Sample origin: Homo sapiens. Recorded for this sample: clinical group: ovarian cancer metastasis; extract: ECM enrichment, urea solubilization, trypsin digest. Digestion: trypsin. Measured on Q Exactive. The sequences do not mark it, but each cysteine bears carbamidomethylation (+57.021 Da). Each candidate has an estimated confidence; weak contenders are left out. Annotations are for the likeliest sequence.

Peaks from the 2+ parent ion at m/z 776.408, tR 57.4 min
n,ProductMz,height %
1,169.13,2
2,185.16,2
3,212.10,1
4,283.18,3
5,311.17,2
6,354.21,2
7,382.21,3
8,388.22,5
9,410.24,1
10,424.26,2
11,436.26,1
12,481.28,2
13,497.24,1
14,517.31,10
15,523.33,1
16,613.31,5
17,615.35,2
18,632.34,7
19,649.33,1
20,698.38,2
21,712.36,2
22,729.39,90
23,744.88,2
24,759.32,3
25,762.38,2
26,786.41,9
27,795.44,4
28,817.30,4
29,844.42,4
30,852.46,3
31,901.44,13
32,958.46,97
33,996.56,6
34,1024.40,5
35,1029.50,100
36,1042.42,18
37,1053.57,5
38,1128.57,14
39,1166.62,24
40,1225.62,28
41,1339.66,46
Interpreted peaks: 517.31 is y4 | 632.34 is y5 +N[+0.9840] | 729.39 is y6 +P | 844.42 is y7 +D | 901.44 is y8 +G | 958.46 is y9 +G | 1029.50 is y10 +A | 1128.57 is y11 +V | 1225.62 is y12 +P | 613.31 is y12(2+) | 1339.66 is y14 +GG | 424.26 is b5 | 523.33 is b6 +V | 712.36 is y6-NH3 | 185.16 is a2 | 212.10 is internal GGP | 311.17 is internal VGGP | 382.21 is internal PVAGG | 497.24 is internal PVAGGD
Putative peptide: LVGGPVAGGDPN[+0.9840]QTIR, probability 0.95
PTMs: deamidation on N12; Elemental formula: C66H110N20O23; Theoretical neutral mass: 1550.8053 Da; Share of listed intensity explained: 80%; Taxon: Homo sapiens